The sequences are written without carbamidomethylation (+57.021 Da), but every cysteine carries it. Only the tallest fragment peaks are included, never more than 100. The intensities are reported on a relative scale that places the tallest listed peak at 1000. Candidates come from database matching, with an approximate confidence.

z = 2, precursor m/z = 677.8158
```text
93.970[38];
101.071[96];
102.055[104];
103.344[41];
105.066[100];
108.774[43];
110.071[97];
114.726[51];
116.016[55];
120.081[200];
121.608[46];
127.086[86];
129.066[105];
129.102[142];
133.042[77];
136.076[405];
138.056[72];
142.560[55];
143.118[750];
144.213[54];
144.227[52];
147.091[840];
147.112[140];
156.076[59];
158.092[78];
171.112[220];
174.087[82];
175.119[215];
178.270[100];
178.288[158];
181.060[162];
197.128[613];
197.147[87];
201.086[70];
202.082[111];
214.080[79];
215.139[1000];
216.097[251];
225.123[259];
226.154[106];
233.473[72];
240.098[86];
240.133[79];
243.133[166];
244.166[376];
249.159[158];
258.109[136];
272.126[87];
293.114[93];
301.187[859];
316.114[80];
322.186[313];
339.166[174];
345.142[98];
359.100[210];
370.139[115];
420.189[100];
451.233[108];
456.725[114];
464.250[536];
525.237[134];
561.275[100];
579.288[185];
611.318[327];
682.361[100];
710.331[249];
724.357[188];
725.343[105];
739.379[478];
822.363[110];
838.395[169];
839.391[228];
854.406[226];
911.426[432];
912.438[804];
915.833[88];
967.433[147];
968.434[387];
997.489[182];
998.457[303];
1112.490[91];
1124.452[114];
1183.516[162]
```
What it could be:
- ELNSGDGAFYGPK (confidence 99%)
Molecular formula: C60H87N15O21; Mass error: -2.2 ppm; Cleavages seen: 11 of 12; Protein match: Threonine--tRNA ligase 1, cytoplasmic (TARS1, P26639); Location: 531-543; Neutral mass: 1353.617 Da; Residues the ladder does not order: E1-L2
Matched peaks: 147.112 = y1 +K, 244.166 = y2 +P, 301.187 = y3 +G, 464.250 = y4 +Y, 611.318 = y5 +F, 682.361 = y6 +A, 739.379 = y7 +G, 854.406 = y8 +D, 911.426 = y9 +G, 998.457 = y10 +S, 1112.490 = y11 +N, 243.133 = b2 +EL, 129.102 = y1-H2O, 226.154 = y2-H2O, 225.123 = b2-H2O, 339.166 = b3-H2O, 102.055 = a1, 215.139 = a2, 120.081 = imm(F), 136.076 = imm(Y)

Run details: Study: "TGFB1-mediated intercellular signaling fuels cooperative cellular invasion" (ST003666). The sample material stems from Homo sapiens. Experimental condition: material: conditioned medium; strain: leader subpopulation. The digestion used trypsin. Data were collected with HCD fragmentation on Thermo Orbitrap Fusion Lumos Tribrid.